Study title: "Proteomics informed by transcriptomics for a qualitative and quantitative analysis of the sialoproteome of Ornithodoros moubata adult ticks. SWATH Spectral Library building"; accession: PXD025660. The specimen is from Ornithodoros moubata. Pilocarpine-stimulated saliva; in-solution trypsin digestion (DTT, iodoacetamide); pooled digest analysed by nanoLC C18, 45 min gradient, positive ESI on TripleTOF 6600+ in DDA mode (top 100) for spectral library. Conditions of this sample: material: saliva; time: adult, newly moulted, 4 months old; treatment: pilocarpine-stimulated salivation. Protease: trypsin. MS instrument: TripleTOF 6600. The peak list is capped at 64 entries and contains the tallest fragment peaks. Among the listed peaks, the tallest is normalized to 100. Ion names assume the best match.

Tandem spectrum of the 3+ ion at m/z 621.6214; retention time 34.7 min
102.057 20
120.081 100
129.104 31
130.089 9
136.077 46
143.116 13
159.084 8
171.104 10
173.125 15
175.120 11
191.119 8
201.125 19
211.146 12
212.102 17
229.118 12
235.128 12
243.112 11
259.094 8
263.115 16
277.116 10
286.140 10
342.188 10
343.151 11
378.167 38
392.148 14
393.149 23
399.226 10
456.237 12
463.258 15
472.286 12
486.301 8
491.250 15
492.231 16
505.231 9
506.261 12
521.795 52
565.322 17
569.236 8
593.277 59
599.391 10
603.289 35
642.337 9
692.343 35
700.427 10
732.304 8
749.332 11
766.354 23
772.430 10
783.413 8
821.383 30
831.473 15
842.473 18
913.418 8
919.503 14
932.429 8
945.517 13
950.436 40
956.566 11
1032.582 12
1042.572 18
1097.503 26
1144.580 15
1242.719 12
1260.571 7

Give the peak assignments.
492.23 = y4; 593.28 = y5 +T; 692.34 = y6 +V; 821.38 = y7 +E; 950.44 = y8 +E; 1097.50 = y9 +F; 1260.57 = y10 +Y; 243.11 = b2 +NQ; 603.29 = b5 +VNF; 766.35 = b6 +Y; 913.42 = b7 +F; 129.10 = y1-H2O; 130.09 = y1-NH3; 932.43 = y8-H2O; 749.33 = b6-NH3; 173.13 = VT-CO internal; 201.13 = VT internal; 229.12 = EV internal; 259.09 = EE internal; 277.12 = FE internal; 505.23 = FEEV internal; 102.06 = immonium E; 120.08 = immonium F; 136.08 = immonium Y

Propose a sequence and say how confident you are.
1. NQVNFYFEEVTSEEK (prob. 0.99)

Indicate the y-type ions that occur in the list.
y4, y5, y6, y7, y8, y9 and y10.

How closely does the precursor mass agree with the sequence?
Calc. m/z 621.6196, error +2.9 ppm.

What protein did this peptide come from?
TEP1-F (Q8IT76), residues 1435 to 1449.

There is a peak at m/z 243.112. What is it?
It is b2 at m/z 243.112: the first 2 residues (NQ), charge 1+.